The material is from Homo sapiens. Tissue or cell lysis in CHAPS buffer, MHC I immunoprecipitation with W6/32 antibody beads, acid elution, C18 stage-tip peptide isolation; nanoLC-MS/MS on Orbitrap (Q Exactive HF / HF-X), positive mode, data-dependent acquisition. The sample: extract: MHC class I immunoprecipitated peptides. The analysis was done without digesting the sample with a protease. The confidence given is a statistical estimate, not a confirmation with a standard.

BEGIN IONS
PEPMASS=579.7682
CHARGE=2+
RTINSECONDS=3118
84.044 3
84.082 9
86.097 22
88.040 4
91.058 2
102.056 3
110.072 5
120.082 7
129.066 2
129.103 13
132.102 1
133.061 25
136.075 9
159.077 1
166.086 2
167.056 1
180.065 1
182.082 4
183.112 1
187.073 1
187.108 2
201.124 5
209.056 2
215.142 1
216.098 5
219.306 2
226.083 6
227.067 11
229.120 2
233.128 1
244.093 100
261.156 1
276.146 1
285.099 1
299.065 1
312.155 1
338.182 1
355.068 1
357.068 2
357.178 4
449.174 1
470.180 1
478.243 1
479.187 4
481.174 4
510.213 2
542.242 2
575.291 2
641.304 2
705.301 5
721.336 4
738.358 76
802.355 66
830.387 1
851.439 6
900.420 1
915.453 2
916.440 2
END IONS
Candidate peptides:
#1 DQIPYGM[Oxidation]RY [high]
PTMs: oxidation on M7; Calculated mass: 1157.5175 Da; Precursor mass error: +3.7 ppm; Precursor neutral mass: 1157.522 Da
Ion assignments:
  84.044 imm(Q-NH3)
  86.097 imm(L/I)
  88.040 a1
  136.075 imm(Y)
  182.082 y1
  216.098 a2
  226.083 b2-H2O
  227.067 b2-NH3
  244.093 b2
  338.182 y2
  357.178 b3
  478.243 y4-CH4SO
  542.242 y4
  641.304 y5-CH4SO
  705.301 y5
  738.358 y6-CH4SO
  802.355 y6
  851.439 y7-CH4SO
  915.453 y7